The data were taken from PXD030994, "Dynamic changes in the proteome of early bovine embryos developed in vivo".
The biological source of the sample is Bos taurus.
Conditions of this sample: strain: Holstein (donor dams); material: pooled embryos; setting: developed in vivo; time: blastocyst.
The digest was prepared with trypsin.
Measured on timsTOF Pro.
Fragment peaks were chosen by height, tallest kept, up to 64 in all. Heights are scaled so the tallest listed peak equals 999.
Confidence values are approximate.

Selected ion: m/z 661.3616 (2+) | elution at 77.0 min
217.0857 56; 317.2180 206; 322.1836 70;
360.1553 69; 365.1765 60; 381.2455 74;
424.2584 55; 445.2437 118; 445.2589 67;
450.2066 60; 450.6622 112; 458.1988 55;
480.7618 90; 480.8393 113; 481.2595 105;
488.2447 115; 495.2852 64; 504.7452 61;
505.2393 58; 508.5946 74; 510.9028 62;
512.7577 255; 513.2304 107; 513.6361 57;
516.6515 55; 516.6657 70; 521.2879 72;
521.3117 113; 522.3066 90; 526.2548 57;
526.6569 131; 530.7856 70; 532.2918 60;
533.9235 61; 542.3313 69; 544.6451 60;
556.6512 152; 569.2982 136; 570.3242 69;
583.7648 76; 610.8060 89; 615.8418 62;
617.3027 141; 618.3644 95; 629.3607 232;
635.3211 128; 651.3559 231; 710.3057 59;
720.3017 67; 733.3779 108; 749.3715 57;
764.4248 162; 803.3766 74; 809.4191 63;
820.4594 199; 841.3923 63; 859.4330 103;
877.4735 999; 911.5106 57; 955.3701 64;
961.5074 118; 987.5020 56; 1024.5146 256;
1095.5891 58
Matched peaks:
317.2180: y3
381.2455: b4-64
445.2437: b4
480.7618: y10-64^2
481.2595: y10-64^2 13C
512.7577: y10^2
521.3117: y5
569.2982: y11^2
629.3607: parent-64^2
820.4594: y8
877.4735: y9
987.5020: b10-18
1024.5146: y10
Best match: LALM[+15.9949]GGLEGFLGK, probability 0.99
Chemical formula: C60H100N14O17S | Theoretical neutral mass: 1320.7112 Da | Precursor mass error: -1.9 ppm | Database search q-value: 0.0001 | Source protein: Pentatricopeptide repeat domain 1 (PTCD1, A0A3Q1MQ62) | Organism: Bos taurus | Neutral mass: 1320.709 Da